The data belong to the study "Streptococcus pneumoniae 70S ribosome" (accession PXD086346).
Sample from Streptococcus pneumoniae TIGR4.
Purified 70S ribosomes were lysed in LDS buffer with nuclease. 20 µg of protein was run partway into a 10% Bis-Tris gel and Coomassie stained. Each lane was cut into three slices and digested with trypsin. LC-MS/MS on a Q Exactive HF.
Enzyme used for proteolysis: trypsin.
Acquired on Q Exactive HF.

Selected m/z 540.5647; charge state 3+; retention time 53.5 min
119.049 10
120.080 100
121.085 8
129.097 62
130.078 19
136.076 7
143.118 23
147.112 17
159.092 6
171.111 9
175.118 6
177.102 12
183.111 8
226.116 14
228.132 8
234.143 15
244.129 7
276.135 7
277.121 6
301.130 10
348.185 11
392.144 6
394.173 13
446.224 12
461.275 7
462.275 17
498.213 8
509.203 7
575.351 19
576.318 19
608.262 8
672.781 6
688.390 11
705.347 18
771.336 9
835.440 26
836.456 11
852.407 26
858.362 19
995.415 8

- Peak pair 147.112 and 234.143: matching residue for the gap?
  Peak-to-peak difference 87.031; matches serine (S), residue mass 87.032.

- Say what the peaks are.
  120.080 → immonium F
858.362 → y7
147.112 → y1
234.143 → y2
394.173 → y3
771.336 → y6
121.085 → immonium F iso1
995.415 → y8
608.262 → y5
498.213 → y8^2
136.076 → immonium Y
276.135 → b3
509.203 → y4
672.781 → y11^2

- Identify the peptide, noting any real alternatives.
  AGFADYHSYVDC[+57.0215]SK
How sure: 0.99